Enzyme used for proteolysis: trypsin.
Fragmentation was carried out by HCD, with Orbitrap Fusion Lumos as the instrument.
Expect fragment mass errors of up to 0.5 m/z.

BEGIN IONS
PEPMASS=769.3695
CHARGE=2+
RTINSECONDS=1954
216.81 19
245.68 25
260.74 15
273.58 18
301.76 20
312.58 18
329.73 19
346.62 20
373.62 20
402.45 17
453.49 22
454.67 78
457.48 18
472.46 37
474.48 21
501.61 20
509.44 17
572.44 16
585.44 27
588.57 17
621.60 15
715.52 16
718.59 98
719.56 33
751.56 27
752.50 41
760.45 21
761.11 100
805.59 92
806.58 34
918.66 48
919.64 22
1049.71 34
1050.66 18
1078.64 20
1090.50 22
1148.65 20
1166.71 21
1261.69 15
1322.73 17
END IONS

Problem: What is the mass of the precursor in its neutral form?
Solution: That works out to 1536.724 Da: (m/z − 1.00728) × 2.

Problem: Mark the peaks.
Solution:
474.48 → y4
621.60 → y5 +F
718.59 → y6 +P
805.59 → y7 +S
918.66 → y8 +L
1049.71 → y9 +M
1322.73 → y12 +DGT
457.48 → y4-NH3
715.52 → b7-H2O
760.45 → precursor-H2O++
719.56 → y6 13C
806.58 → y7 13C
919.64 → y8 13C
1050.66 → y9 13C

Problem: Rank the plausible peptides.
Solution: QSDGTMLSPFQQAK
Probability correct: 99%